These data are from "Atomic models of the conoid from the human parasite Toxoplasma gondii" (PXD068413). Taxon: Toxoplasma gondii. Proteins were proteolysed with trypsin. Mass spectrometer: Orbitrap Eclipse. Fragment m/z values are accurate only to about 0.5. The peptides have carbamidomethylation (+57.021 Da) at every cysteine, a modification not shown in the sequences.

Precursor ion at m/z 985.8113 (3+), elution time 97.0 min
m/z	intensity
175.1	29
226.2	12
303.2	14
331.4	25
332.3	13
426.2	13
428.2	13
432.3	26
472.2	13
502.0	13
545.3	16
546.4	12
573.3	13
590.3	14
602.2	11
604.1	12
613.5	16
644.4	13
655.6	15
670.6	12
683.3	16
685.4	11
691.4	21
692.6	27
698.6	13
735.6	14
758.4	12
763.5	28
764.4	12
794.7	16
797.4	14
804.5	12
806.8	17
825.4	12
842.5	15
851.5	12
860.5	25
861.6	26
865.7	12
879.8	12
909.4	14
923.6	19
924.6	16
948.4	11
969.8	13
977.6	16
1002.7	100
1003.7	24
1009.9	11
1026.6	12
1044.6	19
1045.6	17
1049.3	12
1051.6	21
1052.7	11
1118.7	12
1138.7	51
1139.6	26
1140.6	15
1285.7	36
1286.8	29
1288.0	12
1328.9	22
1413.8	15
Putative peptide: M[Oxidation]PGGLTSSLPSPVCAAQFSQCAFLTGVR, 0.99
Modified residues: oxidation on M1 | Elemental formula: C127H203N35O40S3 | Theoretical neutral mass: 2954.4089 Da | Bond coverage: 14 of 27 | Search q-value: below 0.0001 | Organism: Toxoplasma gondii | Observed mass: 2954.412 Da
Annotated peaks: 175.1 y1, 331.4 y3, 432.3 y4, 472.2 b5, 545.3 a6 or y5, 573.3 b6, 692.6 y6, 763.5 y7, 764.4 y7 M+1, 842.5 b9-H2O, 860.5 b9, 909.4 b18(2+), 923.6 y8, 1026.6 b11-H2O, 1044.6 b11, 1051.6 y9, 1052.7 y9 M+1, 1138.7 y10, 1139.6 y10 M+1, 1285.7 y11, 1286.8 y11 M+1, 1413.8 y12